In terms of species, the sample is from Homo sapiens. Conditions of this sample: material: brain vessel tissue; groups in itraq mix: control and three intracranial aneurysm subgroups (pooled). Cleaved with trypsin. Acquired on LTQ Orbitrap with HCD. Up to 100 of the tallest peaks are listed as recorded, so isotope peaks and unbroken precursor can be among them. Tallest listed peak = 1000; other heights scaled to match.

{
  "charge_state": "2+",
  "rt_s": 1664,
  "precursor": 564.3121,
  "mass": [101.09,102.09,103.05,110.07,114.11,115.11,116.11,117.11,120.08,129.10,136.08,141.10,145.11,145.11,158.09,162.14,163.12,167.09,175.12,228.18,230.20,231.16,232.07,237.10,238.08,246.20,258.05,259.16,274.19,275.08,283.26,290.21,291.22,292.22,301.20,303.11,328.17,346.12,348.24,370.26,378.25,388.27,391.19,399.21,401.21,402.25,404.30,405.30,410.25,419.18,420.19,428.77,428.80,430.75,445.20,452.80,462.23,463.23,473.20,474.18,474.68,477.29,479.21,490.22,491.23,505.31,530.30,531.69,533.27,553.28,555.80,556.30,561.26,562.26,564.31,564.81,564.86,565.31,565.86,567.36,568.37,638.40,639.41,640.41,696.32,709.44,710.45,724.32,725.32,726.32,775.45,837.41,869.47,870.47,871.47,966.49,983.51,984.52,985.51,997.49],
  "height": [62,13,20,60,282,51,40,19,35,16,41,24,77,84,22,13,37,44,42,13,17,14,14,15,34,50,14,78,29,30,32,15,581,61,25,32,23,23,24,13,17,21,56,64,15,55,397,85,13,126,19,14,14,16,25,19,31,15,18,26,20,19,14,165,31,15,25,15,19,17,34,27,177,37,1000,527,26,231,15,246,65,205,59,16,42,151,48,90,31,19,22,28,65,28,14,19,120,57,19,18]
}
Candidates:
1. (itraq4)-NC(cam)AAYLK(itraq4), almost certain
Modifications: an iTRAQ 4-plex tag on the N-terminus, carbamidomethylation on C2 and an iTRAQ 4-plex tag on K7 | Formula: C44[13C]6H82N12[15N]2O13S | Monoisotopic mass: 1126.6049 Da | Matched intensity: 76% | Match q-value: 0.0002 | Precursor neutral mass: 1126.610 Da | Stretches of unproven order: none
Matched peaks:
tag reporter: 114.11
tag reporter: 115.11
tag reporter: 116.11
tag reporter: 117.11
imm(Y): 136.08
a1: 231.16
C(cam)A internal: 232.07
b1: 259.16
y1-17: 274.19
y1: 291.22
y1 M+1: 292.22
C(cam)AA internal: 303.11
a2: 391.19
y2: 404.30
y2 M+1: 405.30
b2: 419.18
b2 M+1: 420.19
a3: 462.23
a3 M+1: 463.23
b3-17: 473.20
b3: 490.22
b3 M+1: 491.23
a4: 533.27
precursor-17(2+): 555.80
precursor-17(2+) M+1: 556.30
b4: 561.26
b4 M+1: 562.26
precursor(2+): 564.31
precursor(2+) M+1: 564.81
precursor(2+) M+2: 565.31
y3: 567.36
y3 M+1: 568.37
y4: 638.40
y4 M+1: 639.41
y4 M+2: 640.41
y5: 709.44
y5 M+1: 710.45
b5: 724.32
b5 M+1: 725.32
b5 M+2: 726.32
b6: 837.41
y6: 869.47
y6 M+1: 870.47
y6 M+2: 871.47